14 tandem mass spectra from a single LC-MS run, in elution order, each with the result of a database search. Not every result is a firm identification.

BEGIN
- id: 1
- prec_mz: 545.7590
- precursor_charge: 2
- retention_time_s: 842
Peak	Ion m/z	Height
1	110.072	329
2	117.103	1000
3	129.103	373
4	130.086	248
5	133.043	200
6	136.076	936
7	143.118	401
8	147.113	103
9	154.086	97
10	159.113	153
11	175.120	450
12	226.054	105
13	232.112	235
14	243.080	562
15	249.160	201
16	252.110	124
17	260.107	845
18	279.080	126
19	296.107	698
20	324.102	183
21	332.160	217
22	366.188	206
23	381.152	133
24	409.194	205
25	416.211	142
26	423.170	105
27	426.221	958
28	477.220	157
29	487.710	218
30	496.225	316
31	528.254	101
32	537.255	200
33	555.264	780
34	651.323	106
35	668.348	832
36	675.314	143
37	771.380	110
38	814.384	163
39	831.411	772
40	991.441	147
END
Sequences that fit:
- VC[Carbamidomethyl]YIEGH[Carbamidomethyl]R: fair, 75%
Precursor neutral mass: 1089.503 Da
Interpreted peaks: 426.221 is y3 | 136.076 is imm. Y | 260.107 is b2 | 668.348 is y5 | 555.264 is y4 | 831.411 is y6 | 296.107 is internal-C[Carbamidomethyl]Y-CO | 175.120 is y1 | 110.072 is imm. H | 496.225 is y7(2+) | 232.112 is a2 | 487.710 is y7-NH3(2+) | 409.194 is y3-NH3 | 537.255 is y4-H2O | 133.043 is imm. C(cam) | 324.102 is internal-C[Carbamidomethyl]Y | 814.384 is y6-NH3 | 991.441 is y7 | 416.211 is y6(2+) | 381.152 is internal-EGH[Carbamidomethyl] | 252.110 is internal-GH[Carbamidomethyl] | 651.323 is y5-NH3 | 423.170 is b3

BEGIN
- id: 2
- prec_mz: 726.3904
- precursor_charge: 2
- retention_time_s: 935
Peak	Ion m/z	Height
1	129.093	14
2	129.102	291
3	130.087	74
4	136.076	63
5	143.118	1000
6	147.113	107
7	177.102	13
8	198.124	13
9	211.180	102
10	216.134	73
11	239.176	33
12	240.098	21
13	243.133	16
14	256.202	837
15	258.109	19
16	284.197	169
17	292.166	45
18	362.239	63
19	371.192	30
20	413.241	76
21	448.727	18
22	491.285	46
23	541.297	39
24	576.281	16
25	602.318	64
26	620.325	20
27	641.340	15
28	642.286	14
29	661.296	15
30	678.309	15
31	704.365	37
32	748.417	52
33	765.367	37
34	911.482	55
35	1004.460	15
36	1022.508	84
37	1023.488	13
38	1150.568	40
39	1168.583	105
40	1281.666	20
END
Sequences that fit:
- [Carbamidomethyl]-LLEQYKEESKK: good, 90%
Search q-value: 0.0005 | Precursor neutral mass: 1450.766 Da
Interpreted peaks: 143.118 is a1 | 256.202 is a2 | 129.102 is y1-H2O | 284.197 is b2 | 147.113 is y1 | 1168.583 is y9 | 1022.508 is y8-NH3 | 413.241 is b3 | 130.087 is y1-NH3 | 216.134 is internal-SK | 602.318 is y5-H2O | 136.076 is imm. Y | 362.239 is y3 | 911.482 is y7 | 748.417 is y6 | 491.285 is y4 | 292.166 is internal-YK | 1150.568 is y9-H2O | 541.297 is b4 | 704.365 is b5 | 371.192 is internal-LEQ | 240.098 is internal-EQ-H2O | 620.325 is y5 | 1281.666 is y10 | 258.109 is internal-EQ | 243.133 is internal-LE | 576.281 is y9-NH3(2+) | 641.340 is y10(2+) | 198.124 is internal-SK-H2O

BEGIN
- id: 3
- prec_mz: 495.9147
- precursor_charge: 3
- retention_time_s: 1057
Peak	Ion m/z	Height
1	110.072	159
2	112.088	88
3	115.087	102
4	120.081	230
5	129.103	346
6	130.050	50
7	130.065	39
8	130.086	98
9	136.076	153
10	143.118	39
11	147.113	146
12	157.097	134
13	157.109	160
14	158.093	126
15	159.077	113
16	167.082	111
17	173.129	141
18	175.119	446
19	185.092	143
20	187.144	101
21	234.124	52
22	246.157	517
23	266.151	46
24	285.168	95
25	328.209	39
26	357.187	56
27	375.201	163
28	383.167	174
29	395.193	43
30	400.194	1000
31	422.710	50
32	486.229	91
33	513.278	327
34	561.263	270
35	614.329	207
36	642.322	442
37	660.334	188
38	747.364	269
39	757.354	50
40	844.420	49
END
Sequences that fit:
- RQDLEPSVE[Carbamidomethyl]EAR: fair, 75%
Precursor neutral mass: 1484.722 Da
Interpreted peaks: 400.194 is b3 | 246.157 is y2 | 175.119 is y1 | 642.322 is b5 | 513.278 is b4 | 561.263 is y4 | 747.364 is y6 | 614.329 is a5 | 660.334 is y5 | 383.167 is b3-NH3 | 375.201 is y3 | 157.109 is y1-H2O | 185.092 is internal-PS | 157.097 is internal-PS-CO | 158.093 is y1-NH3 | 167.082 is internal-PS-H2O | 285.168 is b2 | 112.088 is imm. R-NH3 | 357.187 is y3-H2O | 422.710 is y7(2+) | 844.420 is y7

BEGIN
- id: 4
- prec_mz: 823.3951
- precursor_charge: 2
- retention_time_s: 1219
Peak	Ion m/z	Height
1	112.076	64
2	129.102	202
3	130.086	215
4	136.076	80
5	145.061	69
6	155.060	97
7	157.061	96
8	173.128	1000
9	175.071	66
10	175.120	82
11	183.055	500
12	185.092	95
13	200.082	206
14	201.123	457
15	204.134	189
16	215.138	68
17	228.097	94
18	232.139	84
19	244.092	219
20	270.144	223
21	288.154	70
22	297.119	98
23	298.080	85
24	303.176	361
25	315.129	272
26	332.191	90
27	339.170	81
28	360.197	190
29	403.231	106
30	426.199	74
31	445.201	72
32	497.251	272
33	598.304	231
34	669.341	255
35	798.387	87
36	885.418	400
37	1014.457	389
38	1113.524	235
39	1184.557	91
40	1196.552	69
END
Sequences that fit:
- SLSSSAVESEATH[Carbamidomethyl]QR: fair, 65%
Precursor neutral mass: 1644.776 Da
Interpreted peaks: 173.128 is a2 | 201.123 is b2 | 885.418 is y7 | 1014.457 is y8 | 303.176 is y2 | 497.251 is y3 | 669.341 is y5 | 1113.524 is y9 | 598.304 is y4 | 270.144 is b3-H2O | 157.061 is internal-SS-H2O | 1184.557 is y10 | 798.387 is y6 | 175.120 is y1 | 288.154 is b3 | 175.071 is internal-SS

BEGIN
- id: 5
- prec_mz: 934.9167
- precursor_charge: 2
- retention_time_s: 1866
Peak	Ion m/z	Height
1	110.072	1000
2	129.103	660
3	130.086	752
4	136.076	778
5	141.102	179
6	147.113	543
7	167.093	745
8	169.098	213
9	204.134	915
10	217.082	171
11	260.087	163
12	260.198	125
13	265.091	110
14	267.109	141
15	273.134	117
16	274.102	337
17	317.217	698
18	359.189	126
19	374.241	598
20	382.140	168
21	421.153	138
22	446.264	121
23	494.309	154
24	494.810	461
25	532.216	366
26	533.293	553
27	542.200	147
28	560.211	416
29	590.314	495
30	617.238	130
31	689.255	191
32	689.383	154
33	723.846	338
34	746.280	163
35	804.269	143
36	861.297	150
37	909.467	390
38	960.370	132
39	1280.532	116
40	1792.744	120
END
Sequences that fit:
- DGSYHED[Carbamidomethyl]VGYGVSEGLK: tentative, 45%
- DGSYHE[Carbamidomethyl]DVGYGVSEGLK: speculative, 25%
The fragments leave the site open.
Precursor neutral mass: 1867.819 Da
Interpreted peaks, taking the likeliest candidate: 110.072 is imm. H | 136.076 is imm. Y | 130.086 is y1-NH3 | 317.217 is y3 | 129.103 is y1-H2O | 533.293 is y5 | 147.113 is y1 | 560.211 is b5 | 909.467 is y9 | 532.216 is a5 | 723.846 is y13(2+) | 274.102 is internal-SEG | 689.255 is b6 | 217.082 is internal-SE | 260.087 is b3 | 689.383 is y7 | 861.297 is b7 | 542.200 is b5-H2O | 267.109 is internal-HE | 960.370 is b8 | 260.198 is y2 | 446.264 is y4

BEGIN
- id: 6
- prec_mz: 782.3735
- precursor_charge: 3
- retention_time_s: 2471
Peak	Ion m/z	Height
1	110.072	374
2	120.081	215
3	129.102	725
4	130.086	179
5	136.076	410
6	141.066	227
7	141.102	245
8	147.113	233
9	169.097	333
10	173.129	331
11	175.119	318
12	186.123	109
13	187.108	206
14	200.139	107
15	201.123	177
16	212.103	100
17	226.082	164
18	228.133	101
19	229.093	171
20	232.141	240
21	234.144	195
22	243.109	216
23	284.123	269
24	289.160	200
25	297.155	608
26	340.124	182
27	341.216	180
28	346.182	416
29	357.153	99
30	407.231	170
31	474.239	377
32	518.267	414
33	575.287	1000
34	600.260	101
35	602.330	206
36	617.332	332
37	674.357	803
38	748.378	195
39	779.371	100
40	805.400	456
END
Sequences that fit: unidentified
Precursor neutral mass: 2344.099 Da

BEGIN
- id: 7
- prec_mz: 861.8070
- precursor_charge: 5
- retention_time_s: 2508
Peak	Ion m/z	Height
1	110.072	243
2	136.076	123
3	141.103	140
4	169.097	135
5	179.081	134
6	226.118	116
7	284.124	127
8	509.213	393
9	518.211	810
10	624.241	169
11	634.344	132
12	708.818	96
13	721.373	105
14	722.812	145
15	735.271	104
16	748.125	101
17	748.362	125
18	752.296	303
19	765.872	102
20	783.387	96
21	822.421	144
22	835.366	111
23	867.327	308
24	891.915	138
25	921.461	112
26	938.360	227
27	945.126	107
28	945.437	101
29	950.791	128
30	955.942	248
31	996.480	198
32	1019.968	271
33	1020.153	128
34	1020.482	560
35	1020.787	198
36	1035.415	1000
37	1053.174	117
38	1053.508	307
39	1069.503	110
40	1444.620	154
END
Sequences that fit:
- [Carbamyl]-YNSC[Carbamidomethyl]RPNMALGHPQLQQVTSPSRPSHAVIPADQDC[Carbamidomethyl]SSR: speculative, 30%
Precursor neutral mass: 4303.999 Da
Interpreted peaks: 1035.415 is y9 | 518.211 is y9(2+) | 509.213 is y4 | 867.327 is y7 | 1053.508 is b28(3+)+i | 752.296 is y6 | 1019.968 is b17(2+) | 955.942 is b16(2+) | 110.072 is imm. H | 938.360 is y8 | 996.480 is b26(3+) | 624.241 is y5 | 1444.620 is b12 | 722.812 is b12(2+) | 141.103 is internal-PA-CO | 891.915 is b15(2+) | 169.097 is internal-PA | 179.081 is a1 | 950.791 is b25(3+) | 1020.153 is b27(3+) | 284.124 is internal-PAD | 136.076 is imm. Y | 1053.174 is b28(3+) | 226.118 is internal-PQ | 835.366 is b14(2+) | 1069.503 is b18(2+) | 735.271 is y6-NH3

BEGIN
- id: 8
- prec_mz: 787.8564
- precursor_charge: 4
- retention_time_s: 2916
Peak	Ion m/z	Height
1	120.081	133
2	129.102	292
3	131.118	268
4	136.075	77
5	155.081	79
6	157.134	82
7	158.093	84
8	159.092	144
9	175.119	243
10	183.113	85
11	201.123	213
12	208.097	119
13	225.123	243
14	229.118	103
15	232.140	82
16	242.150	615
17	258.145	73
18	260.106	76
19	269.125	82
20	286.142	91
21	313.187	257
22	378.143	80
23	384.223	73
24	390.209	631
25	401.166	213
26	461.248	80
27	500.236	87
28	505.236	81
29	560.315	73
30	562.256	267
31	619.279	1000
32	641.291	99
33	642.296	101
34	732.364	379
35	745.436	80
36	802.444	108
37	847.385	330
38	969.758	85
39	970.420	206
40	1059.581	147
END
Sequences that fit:
- LQAALDDEEAGGRPAMEPGNGSLDLGGDSAGR + a sodium ion in place of a proton (+21.982 Da) (site open): tentative, 40%
Precursor neutral mass: 3147.396 Da
Interpreted peaks: 619.279 is y7 | 390.209 is y4 | 242.150 is b2 | 732.364 is y8 | 847.385 is y9 | 562.256 is y6 | 313.187 is b3 | 175.119 is y1 | 225.123 is b2-NH3 | 201.123 is internal-SL | 229.118 is internal-LD | 286.142 is internal-DLG | 183.113 is internal-SL-H2O | 969.758 is y30(3+) | 158.093 is y1-NH3 | 269.125 is internal-PGN | 232.140 is y2 | 505.236 is y5 | 155.081 is internal-PG | 258.145 is internal-GSL | 384.223 is b4

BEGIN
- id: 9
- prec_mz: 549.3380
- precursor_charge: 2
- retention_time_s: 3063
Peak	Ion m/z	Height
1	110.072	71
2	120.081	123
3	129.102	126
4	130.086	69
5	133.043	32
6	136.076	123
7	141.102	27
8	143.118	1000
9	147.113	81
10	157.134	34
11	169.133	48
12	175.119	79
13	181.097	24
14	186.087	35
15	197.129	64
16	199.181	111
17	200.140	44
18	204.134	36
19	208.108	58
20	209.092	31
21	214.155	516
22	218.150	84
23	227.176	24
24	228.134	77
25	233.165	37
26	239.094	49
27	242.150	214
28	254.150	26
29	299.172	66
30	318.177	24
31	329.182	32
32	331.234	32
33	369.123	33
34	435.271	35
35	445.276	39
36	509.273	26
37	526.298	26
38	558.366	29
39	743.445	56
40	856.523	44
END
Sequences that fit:
- [Carbamidomethyl]-LALGQINIAK: fair, 75%
Precursor neutral mass: 1096.661 Da
Interpreted peaks: 143.118 is a1 | 214.155 is a2 | 242.150 is b2 | 129.102 is y1-H2O | 218.150 is y2 | 147.113 is y1 | 228.134 is internal-IN | 130.086 is y1-NH3 | 299.172 is internal-LGQ | 743.445 is y7 | 856.523 is y8 | 200.140 is y2-H2O | 445.276 is y4 | 186.087 is internal-GQ | 331.234 is y3 | 558.366 is y5

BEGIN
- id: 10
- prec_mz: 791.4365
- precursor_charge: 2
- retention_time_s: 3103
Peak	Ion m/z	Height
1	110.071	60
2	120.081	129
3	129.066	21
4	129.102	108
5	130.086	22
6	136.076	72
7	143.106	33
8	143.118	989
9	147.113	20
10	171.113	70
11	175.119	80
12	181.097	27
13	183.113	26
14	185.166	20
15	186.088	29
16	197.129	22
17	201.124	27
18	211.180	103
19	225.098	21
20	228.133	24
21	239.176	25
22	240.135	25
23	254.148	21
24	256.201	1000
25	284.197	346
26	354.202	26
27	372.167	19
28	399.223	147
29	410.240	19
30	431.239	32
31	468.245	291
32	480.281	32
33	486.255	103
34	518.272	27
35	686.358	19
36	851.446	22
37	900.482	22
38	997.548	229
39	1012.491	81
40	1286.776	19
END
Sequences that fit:
- [Carbamidomethyl]-LLDSVPPTAISHFK: good, 90%
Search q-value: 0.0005 | Precursor neutral mass: 1580.858 Da
Interpreted peaks: 256.201 is a2 | 143.118 is a1 | 284.197 is b2 | 468.245 is b4-H2O | 997.548 is y9 | 399.223 is b3 | 120.081 is imm. F | 129.102 is y1-H2O | 486.255 is b4 | 171.113 is b1 | 110.071 is imm. H | 480.281 is internal-PPTAI | 431.239 is y3 | 201.124 is internal-IS | 518.272 is y4 | 183.113 is internal-IS-H2O | 130.086 is y1-NH3 | 197.129 is internal-VP | 225.098 is internal-SH | 147.113 is y1 | 372.167 is internal-SHF

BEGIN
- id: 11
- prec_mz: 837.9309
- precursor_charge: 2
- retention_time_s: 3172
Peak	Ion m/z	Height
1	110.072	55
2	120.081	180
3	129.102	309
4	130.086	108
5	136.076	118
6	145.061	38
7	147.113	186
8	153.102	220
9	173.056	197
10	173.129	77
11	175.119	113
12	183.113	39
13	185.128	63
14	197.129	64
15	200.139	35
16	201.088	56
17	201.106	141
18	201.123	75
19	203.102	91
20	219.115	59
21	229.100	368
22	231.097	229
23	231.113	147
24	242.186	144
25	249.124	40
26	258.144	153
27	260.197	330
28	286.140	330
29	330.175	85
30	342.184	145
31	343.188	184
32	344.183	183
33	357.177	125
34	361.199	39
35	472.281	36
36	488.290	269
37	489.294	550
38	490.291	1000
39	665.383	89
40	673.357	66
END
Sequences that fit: none found
Precursor neutral mass: 1673.847 Da

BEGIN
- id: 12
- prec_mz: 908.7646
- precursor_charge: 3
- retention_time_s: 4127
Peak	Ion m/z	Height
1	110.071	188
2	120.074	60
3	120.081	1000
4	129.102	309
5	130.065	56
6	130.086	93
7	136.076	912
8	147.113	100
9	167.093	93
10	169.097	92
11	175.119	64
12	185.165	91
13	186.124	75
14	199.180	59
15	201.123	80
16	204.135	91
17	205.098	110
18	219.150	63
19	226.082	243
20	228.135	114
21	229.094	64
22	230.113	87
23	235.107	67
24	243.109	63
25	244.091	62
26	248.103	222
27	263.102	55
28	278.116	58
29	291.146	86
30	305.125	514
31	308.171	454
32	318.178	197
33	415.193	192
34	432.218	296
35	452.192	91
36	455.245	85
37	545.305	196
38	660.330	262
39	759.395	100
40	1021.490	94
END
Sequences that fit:
- FGYNGWAHSITQQNVDFVDLNNGK: good, 90%
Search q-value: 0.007 | Precursor neutral mass: 2723.272 Da
Interpreted peaks: 120.081 is imm. F | 136.076 is imm. Y | 129.102 is y1-H2O | 432.218 is y4 | 660.330 is y6 | 318.178 is y3 | 545.305 is y5 | 415.193 is y4-NH3 | 110.071 is imm. H | 228.135 is internal-LN | 205.098 is b2 | 759.395 is y7 | 147.113 is y1 | 1021.490 is y9 | 130.086 is y1-NH3 | 204.135 is y2 | 230.113 is internal-TQ | 201.123 is internal-SI | 186.124 is y2-H2O | 235.107 is internal-DF-CO | 229.094 is internal-NN | 243.109 is internal-QN | 278.116 is internal-YN | 263.102 is internal-DF

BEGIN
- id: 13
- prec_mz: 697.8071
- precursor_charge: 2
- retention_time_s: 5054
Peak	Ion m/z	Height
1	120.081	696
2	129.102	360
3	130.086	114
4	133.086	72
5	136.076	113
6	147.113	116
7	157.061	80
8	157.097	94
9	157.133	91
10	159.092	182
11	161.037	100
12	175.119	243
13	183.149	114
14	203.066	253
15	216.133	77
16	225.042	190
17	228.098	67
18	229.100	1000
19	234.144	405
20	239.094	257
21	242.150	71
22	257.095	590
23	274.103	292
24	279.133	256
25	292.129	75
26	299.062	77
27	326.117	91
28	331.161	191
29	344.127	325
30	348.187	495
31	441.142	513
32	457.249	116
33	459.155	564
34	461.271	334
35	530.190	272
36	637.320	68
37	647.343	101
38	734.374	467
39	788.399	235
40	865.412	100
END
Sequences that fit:
- C[Pyro-carbamidomethyl]ISDAMSWLNSK: fair, 75%
Precursor neutral mass: 1393.600 Da
Interpreted peaks: 229.100 is a2 | 257.095 is b2 | 459.155 is b4 | 441.142 is b4-H2O | 348.187 is y3 | 734.374 is y6 | 234.144 is y2 | 129.102 is y1-H2O | 461.271 is y4 | 344.127 is b3 | 274.103 is internal-SDA | 530.190 is b5 | 203.066 is internal-SD | 331.161 is y3-NH3 | 159.092 is imm. W | 147.113 is y1 | 130.086 is y1-NH3 | 647.343 is y5 | 326.117 is b3-H2O | 216.133 is y2-H2O

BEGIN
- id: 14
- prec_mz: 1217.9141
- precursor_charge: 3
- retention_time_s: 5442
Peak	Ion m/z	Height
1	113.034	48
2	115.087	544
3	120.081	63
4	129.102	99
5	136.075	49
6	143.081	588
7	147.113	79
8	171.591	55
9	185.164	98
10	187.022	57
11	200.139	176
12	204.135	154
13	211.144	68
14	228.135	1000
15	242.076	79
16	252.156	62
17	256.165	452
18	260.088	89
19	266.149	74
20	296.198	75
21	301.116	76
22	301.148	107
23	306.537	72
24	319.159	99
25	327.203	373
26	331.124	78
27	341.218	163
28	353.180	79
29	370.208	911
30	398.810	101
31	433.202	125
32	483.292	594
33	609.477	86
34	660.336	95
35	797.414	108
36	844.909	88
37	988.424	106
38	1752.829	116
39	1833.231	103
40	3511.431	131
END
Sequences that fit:
- [Carbamyl]-VINLANEMFGYNGWAHSITQQNVDFVDLNNGK: tentative, 40%
Precursor neutral mass: 3650.720 Da
Interpreted peaks: 228.135 is internal-IN | 370.208 is b3 | 483.292 is b4 | 143.081 is b1 | 115.087 is a1 | 256.165 is b2 | 200.139 is internal-IN-CO | 341.218 is internal-INL | 204.135 is y2 | 797.414 is b7 | 301.148 is y3-NH3 | 129.102 is y1-H2O | 660.336 is y6 | 147.113 is y1 | 353.180 is b3-NH3 | 120.081 is imm. F | 136.075 is imm. Y

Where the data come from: Species of origin: Homo sapiens. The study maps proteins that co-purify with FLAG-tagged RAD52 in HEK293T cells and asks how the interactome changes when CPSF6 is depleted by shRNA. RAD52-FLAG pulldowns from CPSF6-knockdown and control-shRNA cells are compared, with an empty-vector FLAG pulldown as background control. Conditions of this sample: strain: HEK293T; material: cells; genotype: control shRNA; treatment: RAD52-FLAG bait; extract: anti-FLAG immunoprecipitation. The proteins were cleaved with trypsin. The instrument in this experiment was Q Exactive; ions were fragmented by HCD.